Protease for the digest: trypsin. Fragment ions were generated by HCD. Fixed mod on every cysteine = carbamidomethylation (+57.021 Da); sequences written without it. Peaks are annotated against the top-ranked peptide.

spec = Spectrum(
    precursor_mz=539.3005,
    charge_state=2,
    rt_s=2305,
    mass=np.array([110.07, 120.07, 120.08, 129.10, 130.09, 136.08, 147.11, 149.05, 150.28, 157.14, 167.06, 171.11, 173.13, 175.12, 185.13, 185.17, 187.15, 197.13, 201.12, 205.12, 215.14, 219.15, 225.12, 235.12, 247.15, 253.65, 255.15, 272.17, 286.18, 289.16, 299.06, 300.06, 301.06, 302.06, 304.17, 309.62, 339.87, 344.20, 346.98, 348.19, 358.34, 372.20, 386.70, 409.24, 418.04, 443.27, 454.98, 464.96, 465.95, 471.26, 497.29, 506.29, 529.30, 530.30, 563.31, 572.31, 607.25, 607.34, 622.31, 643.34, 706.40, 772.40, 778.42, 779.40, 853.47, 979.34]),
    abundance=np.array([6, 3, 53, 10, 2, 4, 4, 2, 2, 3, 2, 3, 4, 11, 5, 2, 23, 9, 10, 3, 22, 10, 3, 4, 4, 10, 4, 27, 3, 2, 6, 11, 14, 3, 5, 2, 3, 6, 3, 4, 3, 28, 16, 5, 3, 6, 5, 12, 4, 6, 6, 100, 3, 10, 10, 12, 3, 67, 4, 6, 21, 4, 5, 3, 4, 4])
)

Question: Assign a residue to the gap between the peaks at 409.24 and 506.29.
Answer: It works out to 97.05, which fits proline (P) (residue mass 97.05).

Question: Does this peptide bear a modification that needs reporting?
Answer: Modified: yes (cyclisation to pyroglutamate on the N-terminus).

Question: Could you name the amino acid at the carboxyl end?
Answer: Arginine (R).

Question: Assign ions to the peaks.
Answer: [(175.12, "y1 +R"), (272.17, "y2 +P"), (409.24, "y3 +H"), (506.29, "y4 +P"), (253.65, "y4++"), (607.34, "y5 +T"), (304.17, "y5++"), (706.40, "y6 +V"), (853.47, "y7 +F"), (225.12, "b2 +[Gln->pyro-Glu]-QL"), (372.20, "b3 +F"), (471.26, "b4 +V"), (572.31, "b5 +T"), (255.15, "y2-NH3"), (197.13, "a2"), (344.20, "a3"), (443.27, "a4"), (530.30, "parent-H2O++"), (173.13, "int VT-CO"), (201.12, "int VT"), (219.15, "int FV-CO"), (235.12, "int PH"), (247.15, "int FV"), (348.19, "int FVT"), (110.07, "imm. H"), (120.08, "imm. F")]

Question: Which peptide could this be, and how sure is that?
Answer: [Gln->pyro-Glu]-QLFVTPHPR
Probability correct: 0.99

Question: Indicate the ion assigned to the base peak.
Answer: For m/z 506.29, the assignment is y4: the last 4 residues (PHPR), charge 1+.